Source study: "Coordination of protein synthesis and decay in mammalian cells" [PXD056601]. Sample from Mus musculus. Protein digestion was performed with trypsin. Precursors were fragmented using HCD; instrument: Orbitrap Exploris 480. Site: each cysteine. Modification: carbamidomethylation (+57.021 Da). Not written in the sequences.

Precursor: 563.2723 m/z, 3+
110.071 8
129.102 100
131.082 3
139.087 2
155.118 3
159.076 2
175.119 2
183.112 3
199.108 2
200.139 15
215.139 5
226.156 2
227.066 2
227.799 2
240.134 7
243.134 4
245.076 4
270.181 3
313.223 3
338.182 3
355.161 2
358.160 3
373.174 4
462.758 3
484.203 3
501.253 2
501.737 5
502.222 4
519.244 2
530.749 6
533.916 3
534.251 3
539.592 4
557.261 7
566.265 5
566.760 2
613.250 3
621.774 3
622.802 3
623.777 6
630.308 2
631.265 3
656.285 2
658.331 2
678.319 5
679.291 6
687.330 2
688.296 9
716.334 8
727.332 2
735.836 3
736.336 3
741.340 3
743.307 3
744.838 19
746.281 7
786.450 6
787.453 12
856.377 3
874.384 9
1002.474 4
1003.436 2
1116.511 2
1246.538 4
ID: AKLEVSSSCGPQCHK (toss-up)
Precursor neutral mass: 1686.795 Da
What each peak is:
- 1246.538: y11
- 623.777: y11 2+
- 688.296: y12 2+
- 744.838: y13 2+
- 539.592: y14 3+
- 200.139: b2
- 313.223: b3
- 622.802: b12 2+
- 129.102: y1-H2O
- 355.161: y6-NH3 2+
- 679.291: y12-H2O 2+
- 735.836: y13-H2O 2+
- 736.336: y13-NH3 2+
- 183.112: b2-NH3
- 1002.474: b10-NH3
- 501.737: b10-NH3 2+
- 557.261: parent-H2O 3+
- 110.071: H immonium